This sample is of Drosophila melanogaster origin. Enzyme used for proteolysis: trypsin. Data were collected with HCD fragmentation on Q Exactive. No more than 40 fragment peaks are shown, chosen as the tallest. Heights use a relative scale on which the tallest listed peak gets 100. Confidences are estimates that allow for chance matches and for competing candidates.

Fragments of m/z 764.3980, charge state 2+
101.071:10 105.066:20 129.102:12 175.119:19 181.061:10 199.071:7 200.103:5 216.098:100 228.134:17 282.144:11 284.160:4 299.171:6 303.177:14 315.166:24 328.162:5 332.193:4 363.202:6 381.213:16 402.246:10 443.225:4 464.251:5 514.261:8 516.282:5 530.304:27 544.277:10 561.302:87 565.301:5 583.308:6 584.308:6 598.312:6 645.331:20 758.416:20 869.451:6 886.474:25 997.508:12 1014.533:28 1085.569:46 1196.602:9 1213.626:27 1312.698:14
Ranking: {"SQVQAQQLDQVQR": "secure"}
Monoisotopic mass: 1526.7801 Da
Precursor mass error: +0.9 ppm
Explained intensity: 69%
Bond coverage: 11 of 12
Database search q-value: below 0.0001
Stretches of unproven order: S1-Q2
Peaks accounted for: {"y1": 175.12, "y2": 303.18, "y3": 402.25, "y4": 530.30, "y5": 645.33, "y6": 758.42, "y7": 886.47, "y8": 1014.53, "y9": 1085.57, "y10": 1213.63, "y11": 1312.70, "b2": 216.10, "b3": 315.17, "b4": 443.23, "b5": 514.26, "y7-NH3": 869.45, "y8-NH3": 997.51, "y10-NH3": 1196.60, "y10-H2O++": 598.31, "b2-NH3": 199.07, "int QA": 200.10, "int QV": 228.13, "int VQA": 299.17, "int QAQ": 328.16, "immonium Q": 101.07}